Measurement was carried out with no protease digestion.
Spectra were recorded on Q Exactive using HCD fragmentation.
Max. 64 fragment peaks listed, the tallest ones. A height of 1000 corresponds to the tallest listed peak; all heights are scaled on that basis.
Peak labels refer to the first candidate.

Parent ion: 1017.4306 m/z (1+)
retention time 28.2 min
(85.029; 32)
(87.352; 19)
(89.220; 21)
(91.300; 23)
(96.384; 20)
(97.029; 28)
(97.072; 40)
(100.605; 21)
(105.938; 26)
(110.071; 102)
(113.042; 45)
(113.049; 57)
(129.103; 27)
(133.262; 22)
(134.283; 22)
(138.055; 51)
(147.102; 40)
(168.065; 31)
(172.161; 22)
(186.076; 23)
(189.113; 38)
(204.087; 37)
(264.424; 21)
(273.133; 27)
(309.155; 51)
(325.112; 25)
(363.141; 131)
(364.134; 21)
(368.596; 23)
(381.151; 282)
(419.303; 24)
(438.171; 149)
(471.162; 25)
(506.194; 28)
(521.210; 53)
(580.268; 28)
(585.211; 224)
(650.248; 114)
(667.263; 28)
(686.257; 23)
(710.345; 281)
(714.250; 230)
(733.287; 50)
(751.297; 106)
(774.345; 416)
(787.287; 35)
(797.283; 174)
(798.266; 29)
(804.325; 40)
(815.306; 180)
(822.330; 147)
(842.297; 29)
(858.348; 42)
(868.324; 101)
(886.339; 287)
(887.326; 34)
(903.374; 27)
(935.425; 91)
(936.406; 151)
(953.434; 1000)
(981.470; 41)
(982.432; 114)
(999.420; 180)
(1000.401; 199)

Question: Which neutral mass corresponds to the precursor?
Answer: Applying (m/z − 1.00728) × 1 yields 1016.423 Da.

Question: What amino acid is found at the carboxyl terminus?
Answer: Leucine or isoleucine (L/I)

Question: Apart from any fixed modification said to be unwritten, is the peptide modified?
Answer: Yes, the peptide bears oxidation on M5.

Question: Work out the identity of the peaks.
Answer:
ion	m/z
imm H	110.071
b3	381.151
b4	438.171
int. EHGM[+15.9949]	471.162
b5-CH4SO	521.210
y5	580.268
b5	585.211
b6-CH4SO	650.248
a6	686.257
y7-CH4SO	710.345
b6	714.250
b7-CH4SO	751.297
y7	774.345
b7-H2O	797.283
b7-NH3	798.266
b7	815.306
b8-H2O	868.324
b8	886.339
y8	903.374
precursor-CH4SO	953.434
precursor-H2O	999.420
precursor-NH3	1000.401

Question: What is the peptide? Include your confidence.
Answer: NEHGM[+15.9949]ETAL
Reliability: very strong, 99%

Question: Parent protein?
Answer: Phosphatidylinositol 4-kinase alpha (PI4KA, P42356), residues 1223 to 1231.